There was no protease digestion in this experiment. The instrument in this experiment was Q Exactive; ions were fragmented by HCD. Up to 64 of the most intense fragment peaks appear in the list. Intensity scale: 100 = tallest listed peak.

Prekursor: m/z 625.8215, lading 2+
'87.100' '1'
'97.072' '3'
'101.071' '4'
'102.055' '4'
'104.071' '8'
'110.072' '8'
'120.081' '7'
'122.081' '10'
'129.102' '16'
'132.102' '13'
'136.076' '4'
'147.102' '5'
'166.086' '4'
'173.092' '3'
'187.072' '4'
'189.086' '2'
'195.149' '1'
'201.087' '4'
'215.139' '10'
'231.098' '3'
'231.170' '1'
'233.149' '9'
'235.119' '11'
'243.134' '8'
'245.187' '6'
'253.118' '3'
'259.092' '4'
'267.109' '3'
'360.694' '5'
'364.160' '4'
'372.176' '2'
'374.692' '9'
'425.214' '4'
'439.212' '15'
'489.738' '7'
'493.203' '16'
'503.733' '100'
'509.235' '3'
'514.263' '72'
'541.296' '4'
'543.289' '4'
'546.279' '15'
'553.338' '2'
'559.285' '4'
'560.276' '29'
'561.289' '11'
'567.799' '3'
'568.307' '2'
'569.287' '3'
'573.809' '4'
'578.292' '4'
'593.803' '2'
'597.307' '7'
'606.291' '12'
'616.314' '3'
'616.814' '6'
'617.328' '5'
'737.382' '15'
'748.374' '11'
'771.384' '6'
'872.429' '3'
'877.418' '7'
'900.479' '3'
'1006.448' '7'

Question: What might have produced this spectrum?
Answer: {"LERDPHEEIL": "99%"}

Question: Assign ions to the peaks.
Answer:
- immonium E, 102.055
- immonium H, 110.072
- y1, 132.102
- a2, 215.139
- int(EE-28), 231.098
- int(PH), 235.119
- b2, 243.134
- y2, 245.187
- int(EE), 259.092
- int(HE), 267.109
- int(PHE), 364.160
- int(EEI), 372.176
- b6^2+, 374.692
- b7^2+, 439.212
- int(PHEE), 493.203
- b8^2+, 503.733
- int(HEEI), 509.235
- b4, 514.263
- b9^2+, 560.276
- y9^2+, 569.287
- int(PHEEI), 606.291
- prec-18^2+, 616.814
- y6, 737.382
- b6, 748.374
- b7, 877.418

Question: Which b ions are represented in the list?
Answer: b2, b4, b6, b7, b8 and b9.